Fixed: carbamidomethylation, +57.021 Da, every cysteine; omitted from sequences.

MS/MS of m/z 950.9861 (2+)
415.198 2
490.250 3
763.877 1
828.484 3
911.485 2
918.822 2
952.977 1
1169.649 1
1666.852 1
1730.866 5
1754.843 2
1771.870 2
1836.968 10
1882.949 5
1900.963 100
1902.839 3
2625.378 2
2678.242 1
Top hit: LGPM[+15.9949]STELNNPLKDIDK (90%)
Mods: oxidation on M4
Formula: C81H137N21O29S
Calculated monoisotopic mass: 1899.9612 Da
Mass error: -1.9 ppm
Cleavages seen: 7 of 16
Precursor neutral mass: 1899.958 Da
Order not fixed by the main ion series: L1-G2, P3-M4, S5-E7, L8-N10, P11-K13, I15-D16
Peak assignments: 415.198 [b4], 490.250 [y4], 763.877 [b14 2+], 828.484 [y7], 1169.649 [y10], 1666.852 [y15-CH4SO], 1730.866 [y15], 1754.843 [b16], 1900.963 [prec]

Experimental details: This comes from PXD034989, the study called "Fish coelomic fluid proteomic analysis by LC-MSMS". Peptides were produced with trypsin as the protease. MS used: timsTOF Pro.